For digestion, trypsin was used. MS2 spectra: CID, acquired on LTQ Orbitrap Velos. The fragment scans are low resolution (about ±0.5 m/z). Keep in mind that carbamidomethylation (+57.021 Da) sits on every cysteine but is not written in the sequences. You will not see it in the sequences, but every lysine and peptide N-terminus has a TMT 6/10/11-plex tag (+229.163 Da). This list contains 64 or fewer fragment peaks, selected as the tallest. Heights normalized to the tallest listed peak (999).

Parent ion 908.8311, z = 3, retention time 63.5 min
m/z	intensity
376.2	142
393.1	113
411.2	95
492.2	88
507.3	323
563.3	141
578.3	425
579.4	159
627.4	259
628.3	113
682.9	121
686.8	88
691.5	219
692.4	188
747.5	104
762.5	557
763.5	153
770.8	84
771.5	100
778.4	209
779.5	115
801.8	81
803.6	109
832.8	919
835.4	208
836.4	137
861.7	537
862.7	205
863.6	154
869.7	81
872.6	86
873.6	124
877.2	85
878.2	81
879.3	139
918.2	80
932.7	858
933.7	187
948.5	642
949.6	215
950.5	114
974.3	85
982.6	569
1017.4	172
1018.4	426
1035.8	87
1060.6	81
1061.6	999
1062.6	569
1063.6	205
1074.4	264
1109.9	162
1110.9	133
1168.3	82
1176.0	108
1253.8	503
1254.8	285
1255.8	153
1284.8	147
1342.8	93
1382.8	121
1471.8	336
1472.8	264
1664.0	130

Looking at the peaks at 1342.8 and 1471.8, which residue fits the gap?
The gap is 129.0, which matches glutamate (E), residue mass 129.0.

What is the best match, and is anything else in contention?
1. CASTEGIIPALEPSHAVALAMK | very high

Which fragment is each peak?
376.2: y1 +K; 507.3: y2 +M; 578.3: y3 +A; 691.5: y4 +L; 762.5: y5 +A; 861.7: y6 +V; 932.7: y7 +A; 1253.8: y10 +PSH; 627.4: y10^2; 1382.8: y11 +E; 1664.0: y14 +PAL; 832.8: y14^2; 974.3: y17^2 +GII; 1168.3: y21^2; 778.4: b5; 835.4: b6 +G; 948.5: b7 +I; 1061.6: b8 +I; 1342.8: b11 +PAL; 1471.8: b12 +E; 1017.4: b18^2; 1074.4: b19^2 +L; 1109.9: b20^2 +A; 579.4: y3 iso1; 763.5: y5 iso1; 779.5: b5 iso1; 836.4: b6 iso1; 862.7: y6 iso1; 933.7: y7 iso1; 949.6: b7 iso1; 1062.6: b8 iso1; 1254.8: y10 iso1; 1472.8: b12 iso1

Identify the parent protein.
Tryptophan synthase (PECAL_1P18000, A0A8J2S8L1), residues 674 to 695.

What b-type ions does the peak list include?
b5, b6, b7, b8, b11, b12, b18, b19 and b20.

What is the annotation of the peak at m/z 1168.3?
Ion: y21^2. m/z: 1168.3. Corresponds to the last 21 residues (ASTEGIIPALEPSHAVALAMK), charge 2+.

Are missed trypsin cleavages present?
No missed sites.